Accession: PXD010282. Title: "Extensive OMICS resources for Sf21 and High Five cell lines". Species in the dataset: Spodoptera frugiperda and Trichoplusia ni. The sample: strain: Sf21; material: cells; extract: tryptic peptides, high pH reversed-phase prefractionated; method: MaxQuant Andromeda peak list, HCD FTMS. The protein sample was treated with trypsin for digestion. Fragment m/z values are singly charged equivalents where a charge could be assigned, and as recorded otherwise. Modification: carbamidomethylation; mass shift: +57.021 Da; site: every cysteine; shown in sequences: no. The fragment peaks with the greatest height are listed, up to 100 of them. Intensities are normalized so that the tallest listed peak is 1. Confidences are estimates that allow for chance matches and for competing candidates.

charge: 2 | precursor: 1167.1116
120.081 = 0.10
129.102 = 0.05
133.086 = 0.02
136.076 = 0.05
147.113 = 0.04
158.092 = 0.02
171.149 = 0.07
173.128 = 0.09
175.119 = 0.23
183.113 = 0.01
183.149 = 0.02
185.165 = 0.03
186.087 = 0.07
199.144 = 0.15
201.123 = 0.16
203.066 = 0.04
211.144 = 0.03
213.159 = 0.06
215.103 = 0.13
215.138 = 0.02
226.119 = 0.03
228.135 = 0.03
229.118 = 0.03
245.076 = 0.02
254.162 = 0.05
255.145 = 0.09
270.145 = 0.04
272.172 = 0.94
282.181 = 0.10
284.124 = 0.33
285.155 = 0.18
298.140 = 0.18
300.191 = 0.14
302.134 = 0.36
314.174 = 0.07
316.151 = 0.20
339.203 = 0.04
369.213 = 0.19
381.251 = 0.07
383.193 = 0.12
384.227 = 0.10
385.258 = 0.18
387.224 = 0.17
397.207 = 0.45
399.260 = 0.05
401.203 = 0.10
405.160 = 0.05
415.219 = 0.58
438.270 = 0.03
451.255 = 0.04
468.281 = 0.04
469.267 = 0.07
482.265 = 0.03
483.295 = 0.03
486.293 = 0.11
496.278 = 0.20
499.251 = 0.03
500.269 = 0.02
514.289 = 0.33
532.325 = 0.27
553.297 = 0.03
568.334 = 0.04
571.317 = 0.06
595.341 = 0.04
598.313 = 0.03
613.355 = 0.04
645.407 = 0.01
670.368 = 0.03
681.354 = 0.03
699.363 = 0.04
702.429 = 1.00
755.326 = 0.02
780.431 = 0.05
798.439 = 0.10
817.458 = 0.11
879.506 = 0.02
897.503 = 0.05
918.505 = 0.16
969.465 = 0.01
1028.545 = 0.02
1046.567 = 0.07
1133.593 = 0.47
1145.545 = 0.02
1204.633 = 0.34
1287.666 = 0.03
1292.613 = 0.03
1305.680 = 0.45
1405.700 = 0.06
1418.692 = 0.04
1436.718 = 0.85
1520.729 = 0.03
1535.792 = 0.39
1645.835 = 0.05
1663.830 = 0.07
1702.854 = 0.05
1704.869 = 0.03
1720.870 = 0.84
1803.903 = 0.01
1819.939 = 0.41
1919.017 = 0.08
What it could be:
* VDSIVVGQVMTASQTDGIFIPR [99%]
Mods: none
Formula: C102H169N27O33S
Calculated mass: 2332.2097 Da
Intensity explained: 87%
Cleavages seen: 20 of 21
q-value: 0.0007
Observed mass: 2332.209 Da
Ions assigned: 175.119 is y1+ | 272.172 is y2+ | 385.258 is y3+ | 532.325 is y4+ | 645.407 is y5+ | 702.429 is y6+ | 817.458 is y7+ | 918.505 is y8+ | 1046.567 is y9+ | 1133.593 is y10+ | 1204.633 is y11+ | 1305.680 is y12+ | 1436.718 is y13+ | 1535.792 is y14+ | 1663.830 is y15+ | 1720.870 is y16+ | 1819.939 is y17+ | 1919.017 is y18+ | 215.103 is b2+ | 302.134 is b3+ | 415.219 is b4+ | 514.289 is b5+ | 613.355 is b6+ | 798.439 is b8+ | 897.503 is b9+ | 1028.545 is b10+ | 1287.666 is b13+ | 158.092 is y1-NH3+ | 254.162 is y2-H2O+ | 255.145 is y2-NH3+ | 1645.835 is y15-H2O+ | 1702.854 is y16-H2O+ | 284.124 is b3-H2O+ | 397.207 is b4-H2O+ | 496.278 is b5-H2O+ | 595.341 is b6-H2O+ | 780.431 is b8-H2O+ | 387.224 is a4+ | 486.293 is a5+ | 171.149 is int(VV-CO) | 173.128 is int(SI-CO) | 183.113 is int(SI-H2O) | 183.149 is int(IP-CO) | 185.165 is int(IV-CO) | 186.087 is int(GQ) | 199.144 is int(VV) | 201.123 is int(SI) | 203.066 is int(DS) | 211.144 is int(IP) | 213.159 is int(IV) | 228.135 is int(QV) | 282.181 is int(SIV-H2O) | 285.155 is int(VGQ) | 298.140 is int(DSI-H2O) | 300.191 is int(SIV) | 316.151 is int(DSI) | 384.227 is int(VVGQ) | 399.260 is int(SIVV) | 120.081 is immonium F